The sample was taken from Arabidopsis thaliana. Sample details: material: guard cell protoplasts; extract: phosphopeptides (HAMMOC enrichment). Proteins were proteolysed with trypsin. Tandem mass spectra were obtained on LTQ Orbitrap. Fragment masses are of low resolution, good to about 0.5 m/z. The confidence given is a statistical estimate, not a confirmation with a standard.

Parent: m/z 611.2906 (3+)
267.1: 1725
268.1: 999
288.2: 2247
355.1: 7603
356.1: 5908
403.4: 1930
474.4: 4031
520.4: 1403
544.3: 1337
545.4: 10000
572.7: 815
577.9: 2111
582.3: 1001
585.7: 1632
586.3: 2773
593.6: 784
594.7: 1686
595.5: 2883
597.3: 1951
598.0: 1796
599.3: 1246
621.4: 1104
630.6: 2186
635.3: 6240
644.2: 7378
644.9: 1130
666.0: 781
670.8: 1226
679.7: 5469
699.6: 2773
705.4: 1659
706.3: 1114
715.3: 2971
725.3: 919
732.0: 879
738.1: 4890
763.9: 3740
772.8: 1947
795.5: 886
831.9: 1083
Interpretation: TRS[Phospho]EQLYETVAADIR
Assignment confidence: moderate
Next best: T[Phospho]RSEQLYETVAADIR (very weak)
These differ only in where the modification sits.
Neutral mass: 1830.850 Da
Assignments (best match): y2 = 288.2, y3 = 403.4, y4 = 474.4, y5 = 545.4, y14³⁺ = 577.9, b6 = 795.5, b8²⁺ = 544.3, b9²⁺ = 594.7, b11²⁺ = 679.7, b12²⁺ = 715.3, b13²⁺ = 772.8, b10-H2O²⁺ = 635.3, b13-H2O²⁺ = 763.9, b10²⁺ or y6 = 644.2